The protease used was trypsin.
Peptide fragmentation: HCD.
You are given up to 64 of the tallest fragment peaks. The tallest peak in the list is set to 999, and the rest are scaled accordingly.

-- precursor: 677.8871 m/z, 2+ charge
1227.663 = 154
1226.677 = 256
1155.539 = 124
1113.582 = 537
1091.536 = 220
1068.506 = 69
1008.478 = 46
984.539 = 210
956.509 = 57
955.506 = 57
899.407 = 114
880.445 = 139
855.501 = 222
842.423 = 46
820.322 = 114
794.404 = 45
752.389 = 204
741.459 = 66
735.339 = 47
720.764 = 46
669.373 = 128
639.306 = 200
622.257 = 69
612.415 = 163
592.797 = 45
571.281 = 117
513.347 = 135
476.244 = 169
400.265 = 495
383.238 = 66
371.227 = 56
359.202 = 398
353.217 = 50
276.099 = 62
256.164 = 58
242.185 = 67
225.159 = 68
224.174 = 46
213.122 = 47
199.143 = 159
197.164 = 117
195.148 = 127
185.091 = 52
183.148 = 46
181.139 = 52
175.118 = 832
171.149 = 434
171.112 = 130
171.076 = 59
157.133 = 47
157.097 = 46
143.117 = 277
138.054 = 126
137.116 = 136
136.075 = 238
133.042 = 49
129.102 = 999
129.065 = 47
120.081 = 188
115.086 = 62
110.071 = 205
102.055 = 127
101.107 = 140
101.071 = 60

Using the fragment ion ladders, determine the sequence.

The precursor's neutral mass is 1353.760 Da, given m/z 677.8871 and charge 2+.

From the C-terminus, the y series, with water plus one proton (19.018) as its origin:
y1 175.118: +156.100 = R
y3 400.265: +225.147 = a gap consistent with K + P
y4 513.347: +113.082 = L/I
y5 612.415: +99.068 = V
y6 741.459: +129.044 = E
y7 855.501: +114.042 = N
y8 984.539: +129.038 = E
y9 1113.582: +129.043 = E
y10 1226.677: +113.095 = L/I
What is left from the last y ion to MH+: 128.09 = K

For the b series, read from the N-terminus and start from a proton (1.007):
b2 242.185: +241.178 = a gap consistent with K + L/I
b3 371.227: +129.042 = E
b(n) 842.423: +471.196 = an unread stretch
b(n) 955.506: +113.083 = L/I
Delta mass, final b ion to full peptide (MH+ minus water): 381.25 = an unread stretch

Result: KLEENEVL[gap 225.147]R, incomplete where a mass is shown. Read L as L or I.

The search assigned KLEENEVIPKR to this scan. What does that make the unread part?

225.147: PK, 225.148 by calculation
Calculated mass 1353.762 Da; observed 1353.760 Da.

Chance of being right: 99%
Peak identities: 101.107 -> a1 | 102.055 -> E immonium | 175.118 -> y1 | 224.174 -> b2-H2O | 225.159 -> b2-NH3 | 242.185 -> b2 | 353.217 -> b3-H2O | 371.227 -> b3 | 383.238 -> y3-NH3 | 400.265 -> y3 | 513.347 -> y4 | 612.415 -> y5 | 669.373 -> p-NH3²⁺ | 741.459 -> y6 | 842.423 -> b7 | 855.501 -> y7 | 955.506 -> b8 | 956.509 -> b8 isotope | 984.539 -> y8 | 1113.582 -> y9 | 1226.677 -> y10